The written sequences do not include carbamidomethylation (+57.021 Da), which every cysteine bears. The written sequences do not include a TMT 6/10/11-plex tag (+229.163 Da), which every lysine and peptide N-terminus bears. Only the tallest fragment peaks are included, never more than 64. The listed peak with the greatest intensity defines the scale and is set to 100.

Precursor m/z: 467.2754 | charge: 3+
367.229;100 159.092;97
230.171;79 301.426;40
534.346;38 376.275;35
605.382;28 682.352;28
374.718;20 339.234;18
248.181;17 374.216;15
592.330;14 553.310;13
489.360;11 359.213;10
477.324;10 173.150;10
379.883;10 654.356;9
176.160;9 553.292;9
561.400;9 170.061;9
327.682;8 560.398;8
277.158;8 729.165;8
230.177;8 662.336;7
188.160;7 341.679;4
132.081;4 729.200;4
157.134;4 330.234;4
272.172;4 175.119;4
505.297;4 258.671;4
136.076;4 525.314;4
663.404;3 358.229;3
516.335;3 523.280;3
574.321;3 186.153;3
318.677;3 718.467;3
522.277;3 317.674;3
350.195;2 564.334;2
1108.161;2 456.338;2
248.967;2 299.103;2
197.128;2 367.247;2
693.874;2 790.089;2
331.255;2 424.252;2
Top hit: HWELAGTK (almost certain)
Formula: C59[13C]8H104N14[15N]2O16
Calculated mass: 1398.8025 Da
Precursor error: +1.3 ppm
Intensity explained: 61%
Bond coverage: 7 of 7
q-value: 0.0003
Peaks accounted for:
ion	m/z
imm W	159.09
intact tag	230.17
y3-H2O^2+	258.67
b2^2+	277.16
a1	339.23
b3^2+	341.68
b1	367.23
y1	376.28
y2	477.32
y3-H2O	516.34
a2	525.31
y3	534.35
b2	553.31
y4	605.38
a3	654.36
b3	682.35
y5	718.47

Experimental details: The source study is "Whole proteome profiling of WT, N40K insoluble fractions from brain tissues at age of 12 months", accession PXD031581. The sample was sourced from Mus musculus. Recorded for this sample: run type: fraction series; material: hippocampus; time: 12 months of age; extract: RIPA-insoluble fraction (8 M urea, 2% SDS); tmt mix: wild type and N40K transgenic; fraction: 15. Cleaved with trypsin. Data were collected with HCD fragmentation on Q Exactive HF.